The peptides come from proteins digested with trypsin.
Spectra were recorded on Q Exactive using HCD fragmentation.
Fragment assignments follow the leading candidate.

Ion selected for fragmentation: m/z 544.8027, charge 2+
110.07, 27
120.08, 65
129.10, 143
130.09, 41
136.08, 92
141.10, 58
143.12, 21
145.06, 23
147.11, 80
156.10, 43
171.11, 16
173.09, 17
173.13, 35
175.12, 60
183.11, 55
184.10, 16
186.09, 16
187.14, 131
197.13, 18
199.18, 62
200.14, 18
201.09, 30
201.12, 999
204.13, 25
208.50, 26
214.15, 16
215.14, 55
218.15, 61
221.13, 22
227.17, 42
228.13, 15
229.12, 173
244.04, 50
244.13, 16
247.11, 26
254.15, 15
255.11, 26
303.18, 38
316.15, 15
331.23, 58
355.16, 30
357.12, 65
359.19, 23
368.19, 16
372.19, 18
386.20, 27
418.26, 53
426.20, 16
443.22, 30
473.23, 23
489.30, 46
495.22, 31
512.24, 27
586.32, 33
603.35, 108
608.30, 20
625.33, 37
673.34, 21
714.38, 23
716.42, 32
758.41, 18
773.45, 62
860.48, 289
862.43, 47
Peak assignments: 147.11 = y1, 218.15 = y2, 331.23 = y3, 418.26 = y4, 489.30 = y5, 603.35 = y6, 716.42 = y7, 773.45 = y8, 860.48 = y9, 229.12 = b2, 316.15 = b3, 129.10 = y1-H2O, 130.09 = y1-NH3, 200.14 = y2-H2O, 586.32 = y6-NH3, 355.16 = b4-H2O, 201.12 = a2, 143.12 = GL-CO internal, 145.06 = SG internal, 171.11 = GL internal, 186.09 = NA internal, 228.13 = LN internal, 372.19 = SGLN internal, 386.20 = LNAS internal
Top candidate: DISGLNASIAK
ID confidence: 99%
Other contenders: -
Molecular formula: C46H81N13O17
Mass error: +3.2 ppm
Backbone bonds with an ion: 9 of 10
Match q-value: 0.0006
Observed mass: 1087.591 Da
Order not shown by the fragments: D1-I2